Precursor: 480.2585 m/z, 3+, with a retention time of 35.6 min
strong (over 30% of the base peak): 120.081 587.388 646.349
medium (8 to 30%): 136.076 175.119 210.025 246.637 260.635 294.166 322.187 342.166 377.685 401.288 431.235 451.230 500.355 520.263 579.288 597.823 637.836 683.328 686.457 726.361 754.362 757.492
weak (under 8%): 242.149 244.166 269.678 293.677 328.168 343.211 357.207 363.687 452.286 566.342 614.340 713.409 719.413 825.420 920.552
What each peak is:
- 120.08: immonium F
- 175.12: y1
- 322.19: y2
- 357.21: b6++
- 431.24: y10+++
- 451.23: y3
- 566.34: internal PNRVV
- 579.29: y4
- 597.82: y9++
- 614.34: b5
- 637.84: y10-NH3++
- 646.35: y10++
- 713.41: b6
- 726.36: y5
- 825.42: y6
Suggested sequence: FPNRVVFQEFR
Reliability: 99%
Chemical formula: C68H99N19O16
Calculated monoisotopic mass: 1437.7517 Da
Error: +1.4 ppm
Intensity explained: 51%
Cleavages seen: 8 of 10
Protein: Myosin-9 (MYH9, P35579)
Position in protein: 708-718
Protein's organism: Homo sapiens
Measured neutral mass: 1437.754 Da
Order not fixed by the main ion series: N3-V5

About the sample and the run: In terms of species, the sample is from Homo sapiens. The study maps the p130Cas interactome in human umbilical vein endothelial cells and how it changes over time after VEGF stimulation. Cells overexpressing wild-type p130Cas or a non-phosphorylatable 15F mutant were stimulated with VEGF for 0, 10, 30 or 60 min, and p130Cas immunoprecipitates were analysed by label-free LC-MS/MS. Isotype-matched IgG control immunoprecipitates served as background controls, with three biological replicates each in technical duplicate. Recorded for this sample: strain: HUVEC; material: endothelial cell lysate immunoprecipitate; genotype: p130Cas 15F mutant overexpression; treatment: untreated; time: 0 min; extract: p130Cas IP; method: nanoLC-MS/MS Q Exactive, label-free DDA. Fragmentation | HCD.